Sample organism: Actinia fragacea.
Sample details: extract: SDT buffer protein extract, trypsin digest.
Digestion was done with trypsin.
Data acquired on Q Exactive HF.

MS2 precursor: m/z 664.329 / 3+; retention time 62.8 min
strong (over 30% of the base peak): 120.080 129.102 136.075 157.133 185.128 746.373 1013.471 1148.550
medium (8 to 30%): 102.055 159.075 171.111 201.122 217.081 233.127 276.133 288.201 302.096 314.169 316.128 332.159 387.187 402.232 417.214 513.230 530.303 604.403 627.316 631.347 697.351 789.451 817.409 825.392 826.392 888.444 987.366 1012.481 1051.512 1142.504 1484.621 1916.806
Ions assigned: 417.214 y3 +QNR | 530.303 y4 +I | 631.347 y5 +T | 746.373 y6 +D | 817.409 y7 +A | 888.444 y8 +A | 1051.512 y9 +Y | 1148.550 y10 +P | 302.096 b3 +GED | 825.392 b8-H2O | 159.075 a2 | 332.159 internal-PYA | 102.055 E immonium | 136.075 Y immonium | 826.392 b8-H2O 13C
Candidate sequences:
1. GEDLLESVPYAADTIQNR (confidence 99%)
Mods: none
Theoretical neutral mass: 1989.9643 Da
Matched intensity: 35%
Bond coverage: 9 of 17
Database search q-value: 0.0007
From protein: Spectrin beta chain (LOC116290061, A0A6P8HCV3)
Observed mass: 1989.965 Da
Order taken from the database: G1-D3, L4-V8, Q16-R18